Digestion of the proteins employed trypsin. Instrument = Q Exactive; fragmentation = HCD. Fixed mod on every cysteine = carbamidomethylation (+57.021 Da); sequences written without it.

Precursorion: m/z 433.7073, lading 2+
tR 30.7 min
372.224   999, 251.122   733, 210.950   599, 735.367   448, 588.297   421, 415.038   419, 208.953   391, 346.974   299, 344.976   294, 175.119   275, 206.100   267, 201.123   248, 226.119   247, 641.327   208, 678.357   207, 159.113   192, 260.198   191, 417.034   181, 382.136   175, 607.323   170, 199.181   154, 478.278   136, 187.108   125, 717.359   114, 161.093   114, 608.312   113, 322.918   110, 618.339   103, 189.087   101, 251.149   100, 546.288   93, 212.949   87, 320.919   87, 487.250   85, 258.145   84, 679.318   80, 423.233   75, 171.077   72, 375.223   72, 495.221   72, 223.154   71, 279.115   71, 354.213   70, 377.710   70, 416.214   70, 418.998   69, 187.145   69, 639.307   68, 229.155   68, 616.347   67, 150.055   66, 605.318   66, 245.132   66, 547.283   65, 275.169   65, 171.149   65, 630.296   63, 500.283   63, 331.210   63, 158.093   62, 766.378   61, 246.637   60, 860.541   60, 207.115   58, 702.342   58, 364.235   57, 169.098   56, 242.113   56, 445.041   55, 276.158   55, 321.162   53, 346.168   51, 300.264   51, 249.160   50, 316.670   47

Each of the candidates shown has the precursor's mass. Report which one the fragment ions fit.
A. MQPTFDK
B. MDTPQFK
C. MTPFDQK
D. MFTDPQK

D. Matches (b and y ions) = 1 for A, 1 for B, 2 for C and 6 for D.

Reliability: 0.99
Fragment ions: 251.122 a(2) | 258.145 y(2)-NH3 | 275.169 y(2) | 279.115 b(2) | 354.213 y(3)-H2O | 372.224 y(3) | 487.250 y(4) | 588.297 y(5) | 717.359 y(6)-H2O | 735.367 y(6)